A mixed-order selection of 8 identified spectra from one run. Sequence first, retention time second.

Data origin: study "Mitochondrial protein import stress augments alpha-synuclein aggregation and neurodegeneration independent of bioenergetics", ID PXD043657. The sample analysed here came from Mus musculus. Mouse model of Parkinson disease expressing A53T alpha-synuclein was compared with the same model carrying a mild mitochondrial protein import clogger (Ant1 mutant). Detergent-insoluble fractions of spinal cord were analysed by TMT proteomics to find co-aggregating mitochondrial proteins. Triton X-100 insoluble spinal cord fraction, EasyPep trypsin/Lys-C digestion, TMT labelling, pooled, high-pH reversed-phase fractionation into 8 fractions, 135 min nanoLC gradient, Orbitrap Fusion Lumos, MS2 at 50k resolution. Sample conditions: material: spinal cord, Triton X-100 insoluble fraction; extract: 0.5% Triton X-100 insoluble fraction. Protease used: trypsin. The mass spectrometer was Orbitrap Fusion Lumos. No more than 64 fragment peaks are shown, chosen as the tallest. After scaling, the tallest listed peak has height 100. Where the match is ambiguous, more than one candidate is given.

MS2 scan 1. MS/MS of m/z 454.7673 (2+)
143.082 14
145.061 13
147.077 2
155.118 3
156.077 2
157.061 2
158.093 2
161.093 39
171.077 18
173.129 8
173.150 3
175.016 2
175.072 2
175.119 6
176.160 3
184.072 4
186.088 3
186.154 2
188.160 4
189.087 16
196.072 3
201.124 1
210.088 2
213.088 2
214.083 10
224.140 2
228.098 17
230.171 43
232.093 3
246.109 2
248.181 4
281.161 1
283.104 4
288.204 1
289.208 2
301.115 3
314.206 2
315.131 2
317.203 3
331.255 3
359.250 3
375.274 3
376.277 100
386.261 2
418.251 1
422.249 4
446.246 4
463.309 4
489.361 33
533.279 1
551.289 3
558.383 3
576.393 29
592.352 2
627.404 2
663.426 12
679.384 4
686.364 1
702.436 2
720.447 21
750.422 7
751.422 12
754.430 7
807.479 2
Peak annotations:
- y1, 376.277
- y2, 489.361
- y3, 576.393
- y4, 663.426
- y5, 720.447
- y6, 807.479
- b2, 189.087
- b3, 246.109
- y1-NH3, 359.250
- y3-H2O, 558.383
- y5-H2O, 702.436
- b2-H2O, 171.077
- b3-H2O, 228.098
- b4-H2O, 315.131
- a2, 161.093
- int SG, 145.061
- int SS-CO, 147.077
- int SS-H2O, 157.061
- int SI-CO, 173.129
- int SS, 175.072
- int SI, 201.124
- int SGS-H2O, 214.083
- int SGS, 232.093
- cleaved tag, 230.171
Best match: TSGSSIK(tmt)
Match confidence: confident, 99%
tR = 15.3 min

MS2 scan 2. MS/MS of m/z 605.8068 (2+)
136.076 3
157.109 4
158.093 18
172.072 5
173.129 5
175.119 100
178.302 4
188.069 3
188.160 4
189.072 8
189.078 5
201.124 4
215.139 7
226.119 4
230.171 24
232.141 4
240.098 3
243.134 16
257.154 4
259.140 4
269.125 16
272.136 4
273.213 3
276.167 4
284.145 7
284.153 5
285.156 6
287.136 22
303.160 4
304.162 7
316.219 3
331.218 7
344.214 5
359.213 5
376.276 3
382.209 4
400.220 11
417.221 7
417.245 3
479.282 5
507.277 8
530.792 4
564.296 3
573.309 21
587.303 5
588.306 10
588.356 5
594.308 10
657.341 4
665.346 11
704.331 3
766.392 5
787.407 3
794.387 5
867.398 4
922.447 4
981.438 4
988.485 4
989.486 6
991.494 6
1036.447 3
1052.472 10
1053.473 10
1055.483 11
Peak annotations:
- y1, 175.119
- y3, 417.221
- y6, 704.331
- y7, 867.398
- b1, 344.214
- b2, 507.277
- b3, 594.308
- b4, 665.346
- b5, 794.387
- b6, 922.447
- y1-H2O, 157.109
- y1-NH3, 158.093
- y2-NH3, 272.136
- a1, 316.219
- a2, 479.282
- a5, 766.392
- imm Y, 136.076
- cleaved tag, 230.171
Best match: (tmt)-NYSAEQNR
Match confidence: confident, 99%
tR = 15.8 min

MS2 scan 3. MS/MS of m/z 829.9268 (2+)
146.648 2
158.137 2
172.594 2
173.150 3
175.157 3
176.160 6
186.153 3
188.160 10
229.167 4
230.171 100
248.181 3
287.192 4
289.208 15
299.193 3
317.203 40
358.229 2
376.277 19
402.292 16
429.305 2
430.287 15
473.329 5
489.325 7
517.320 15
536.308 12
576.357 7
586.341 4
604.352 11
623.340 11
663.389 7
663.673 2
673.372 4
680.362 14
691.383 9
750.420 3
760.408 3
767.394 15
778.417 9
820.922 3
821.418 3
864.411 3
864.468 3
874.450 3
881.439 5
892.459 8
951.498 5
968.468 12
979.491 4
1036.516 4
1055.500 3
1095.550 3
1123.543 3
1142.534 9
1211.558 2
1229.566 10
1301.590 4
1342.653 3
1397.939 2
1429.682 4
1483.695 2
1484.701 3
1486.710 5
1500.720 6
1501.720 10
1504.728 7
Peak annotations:
- y1, 376.277
- y2, 536.308
- y3, 623.340
- y4, 680.362
- y5, 767.394
- y6, 881.439
- y7, 968.468
- y8, 1055.500
- y9, 1142.534
- y10, 1229.566
- y11, 1342.653
- b1, 317.203
- b2, 430.287
- b3, 517.320
- b4, 604.352
- b5, 691.383
- b6, 778.417
- b7, 892.459
- b8, 979.491
- b9, 1036.516
- b10, 1123.543
- y6-NH3, 864.411
- y10-H2O, 1211.558
- b4-H2O, 586.341
- b5-H2O, 673.372
- b6-H2O, 760.408
- b7-H2O, 874.450
- a1, 289.208
- a2, 402.292
- a3, 489.325
- a4, 576.357
- a5, 663.389
- a6, 750.420
- a7, 864.468
- a8, 951.498
- a10, 1095.550
- precursor-H2O^2, 820.922
- precursor-NH3^2, 821.418
- cleaved tag, 230.171
Best match: (tmt)-SLSSSSNSGSC(cam)K(tmt)
Match confidence: confident, 99%
tR = 31.3 min

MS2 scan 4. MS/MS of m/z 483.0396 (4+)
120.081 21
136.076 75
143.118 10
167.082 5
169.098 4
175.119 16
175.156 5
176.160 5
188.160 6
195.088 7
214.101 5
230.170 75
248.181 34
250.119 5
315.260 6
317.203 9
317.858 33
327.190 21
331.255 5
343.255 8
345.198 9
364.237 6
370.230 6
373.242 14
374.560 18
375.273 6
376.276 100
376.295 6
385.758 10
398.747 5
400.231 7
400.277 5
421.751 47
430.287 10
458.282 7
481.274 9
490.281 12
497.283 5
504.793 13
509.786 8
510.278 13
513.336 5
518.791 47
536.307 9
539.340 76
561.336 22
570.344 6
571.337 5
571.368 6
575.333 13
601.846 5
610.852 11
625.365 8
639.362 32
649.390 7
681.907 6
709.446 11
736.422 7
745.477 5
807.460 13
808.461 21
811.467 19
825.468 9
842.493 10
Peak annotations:
- y1, 376.276
- y2, 539.340
- y4, 709.446
- y9^2, 601.846
- b1, 345.198
- b2, 458.282
- b3, 571.368
- b4^2, 364.237
- b5, 842.493
- b5^2, 421.751
- b6^2, 490.281
- b6^3, 327.190
- b7^2, 518.791
- b8^2, 575.333
- b9^2, 610.852
- b10^2, 639.362
- b5-NH3, 825.468
- b6-H2O^2, 481.274
- b7-H2O^2, 509.786
- b7-NH3^2, 510.278
- a1, 317.203
- a2, 430.287
- int HG, 195.088
- imm Y, 136.076
- cleaved tag, 230.170
Best match: (tmt)-DLLRN(deam)HGIAGLYK(tmt)
Match confidence: confident, 99%
tR = 90.2 min

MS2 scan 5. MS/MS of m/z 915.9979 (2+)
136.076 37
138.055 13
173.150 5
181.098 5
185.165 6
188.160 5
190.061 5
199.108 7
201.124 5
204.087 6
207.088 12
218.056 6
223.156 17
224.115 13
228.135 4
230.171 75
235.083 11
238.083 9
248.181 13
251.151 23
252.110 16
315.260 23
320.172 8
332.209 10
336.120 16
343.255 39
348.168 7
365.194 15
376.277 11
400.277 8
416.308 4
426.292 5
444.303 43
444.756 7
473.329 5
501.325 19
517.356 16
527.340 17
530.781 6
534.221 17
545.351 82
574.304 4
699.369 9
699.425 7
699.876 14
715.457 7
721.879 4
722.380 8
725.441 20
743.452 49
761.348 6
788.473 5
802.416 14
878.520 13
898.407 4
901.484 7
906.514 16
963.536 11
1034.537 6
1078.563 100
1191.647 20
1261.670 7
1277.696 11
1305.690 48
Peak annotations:
- b1, 343.255
- b2, 444.303
- b3, 545.351
- b5, 743.452
- b6, 906.514
- b7, 963.536
- b8, 1078.563
- b9, 1191.647
- b10, 1305.690
- b11^2, 721.879
- b2-H2O, 426.292
- b3-H2O, 527.340
- b5-H2O, 725.441
- a1, 315.260
- a2, 416.308
- a3, 517.356
- a5, 715.457
- a6, 878.520
- a10, 1277.696
- int TP-H2O, 181.098
- int TP, 199.108
- int HL-CO, 223.156
- int NH-CO, 224.115
- int LN, 228.135
- int HL, 251.151
- int NH, 252.110
- int YGD, 336.120
- int LNH, 365.194
- int PTYGD, 534.221
- imm Y, 136.076
- cleaved tag, 230.171
Best match: (tmt)-LTTPTYGDLNHLVSA
Match confidence: confident, 99%
tR = 100.7 min

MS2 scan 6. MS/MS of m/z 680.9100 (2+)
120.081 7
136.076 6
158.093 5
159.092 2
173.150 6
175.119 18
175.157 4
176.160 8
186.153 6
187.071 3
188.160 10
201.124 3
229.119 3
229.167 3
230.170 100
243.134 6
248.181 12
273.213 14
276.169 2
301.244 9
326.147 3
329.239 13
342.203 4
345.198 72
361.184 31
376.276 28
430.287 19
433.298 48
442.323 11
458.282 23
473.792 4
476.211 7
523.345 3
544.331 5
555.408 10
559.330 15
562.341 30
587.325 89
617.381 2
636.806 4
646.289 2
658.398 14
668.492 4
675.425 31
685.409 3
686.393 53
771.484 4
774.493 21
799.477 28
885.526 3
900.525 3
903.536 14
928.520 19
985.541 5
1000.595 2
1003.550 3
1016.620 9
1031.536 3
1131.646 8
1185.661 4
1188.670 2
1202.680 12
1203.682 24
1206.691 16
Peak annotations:
- y1, 376.276
- y2, 433.298
- y3, 562.341
- y4, 675.425
- y5, 774.493
- y6, 903.536
- y7, 1016.620
- b1, 345.198
- b2, 458.282
- b3, 587.325
- b4, 686.393
- b5, 799.477
- b6, 928.520
- b7, 985.541
- y3-H2O, 544.331
- y4-NH3, 658.398
- y6-H2O, 885.526
- a2, 430.287
- a3, 559.330
- a5, 771.484
- a6, 900.525
- int EG, 187.071
- int EV-CO, 201.124
- int EV, 229.119
- int IE, 243.134
- int IEV, 342.203
- cleaved tag, 230.170
Best match: (tmt)-DIEVLEGK(tmt)
Match confidence: confident, 99%
tR = 88.2 min

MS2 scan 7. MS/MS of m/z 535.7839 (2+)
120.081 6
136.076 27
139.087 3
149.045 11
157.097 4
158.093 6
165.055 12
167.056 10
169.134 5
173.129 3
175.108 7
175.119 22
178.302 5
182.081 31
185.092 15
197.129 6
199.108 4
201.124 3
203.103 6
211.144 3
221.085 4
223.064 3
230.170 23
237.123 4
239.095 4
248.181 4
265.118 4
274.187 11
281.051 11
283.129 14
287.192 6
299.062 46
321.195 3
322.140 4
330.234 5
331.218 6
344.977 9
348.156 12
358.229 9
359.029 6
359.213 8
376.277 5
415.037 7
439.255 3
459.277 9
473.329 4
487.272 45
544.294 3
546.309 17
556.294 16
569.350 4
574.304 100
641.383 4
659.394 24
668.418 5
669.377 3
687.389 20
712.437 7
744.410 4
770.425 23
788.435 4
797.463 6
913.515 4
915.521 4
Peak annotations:
- y1, 182.081
- y2, 283.129
- b1, 287.192
- b2, 358.229
- b3, 487.272
- b4, 574.304
- b5, 687.389
- b6, 788.435
- y2-H2O, 265.118
- b4-H2O, 556.294
- b5-H2O, 669.377
- b6-H2O, 770.425
- a2, 330.234
- a3, 459.277
- a4, 546.309
- a5, 659.394
- int SI-CO, 173.129
- int TT-CO, 175.108
- int TT-H2O, 185.092
- int SI, 201.124
- int TT, 203.103
- imm Y, 136.076
- cleaved tag, 230.170
Best match: (tmt)-GAESITTY
Match confidence: confident, 99%
tR = 65.5 min

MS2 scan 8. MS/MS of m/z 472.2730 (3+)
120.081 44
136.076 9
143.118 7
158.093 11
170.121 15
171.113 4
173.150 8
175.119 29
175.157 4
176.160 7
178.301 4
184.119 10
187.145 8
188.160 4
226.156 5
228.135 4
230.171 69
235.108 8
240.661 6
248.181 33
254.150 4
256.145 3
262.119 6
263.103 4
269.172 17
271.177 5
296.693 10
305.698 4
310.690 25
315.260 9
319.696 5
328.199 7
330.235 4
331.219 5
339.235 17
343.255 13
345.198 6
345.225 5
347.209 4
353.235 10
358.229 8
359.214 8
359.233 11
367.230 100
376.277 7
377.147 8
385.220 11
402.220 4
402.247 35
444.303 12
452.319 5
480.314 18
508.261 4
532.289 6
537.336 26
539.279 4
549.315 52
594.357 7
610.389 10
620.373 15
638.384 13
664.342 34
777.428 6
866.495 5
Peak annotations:
- y1, 175.119
- y3, 345.225
- y4, 402.247
- y5, 549.315
- y6, 664.342
- y7, 777.428
- b1, 367.230
- b1^2, 184.119
- b2, 480.314
- b2^2, 240.661
- b3, 537.336
- b3^2, 269.172
- b4, 638.384
- b4^2, 319.696
- b6, 866.495
- y1-NH3, 158.093
- y2-NH3, 271.177
- y3-NH3, 328.199
- y4-NH3, 385.220
- y5-NH3, 532.289
- b4-H2O, 620.373
- b4-H2O^2, 310.690
- a1, 339.235
- a2, 452.319
- a4, 610.389
- int LG-CO, 143.118
- int LG, 171.113
- int GGI, 228.135
- int N(deam)F-CO, 235.108
- int FGG, 262.119
- int N(deam)F, 263.103
- int N(deam)FGG, 377.147
- imm F, 120.081
- cleaved tag, 230.171
Best match: (tmt)-HLGTLN(deam)FGGIR
Match confidence: confident, 99%
tR = 77.1 min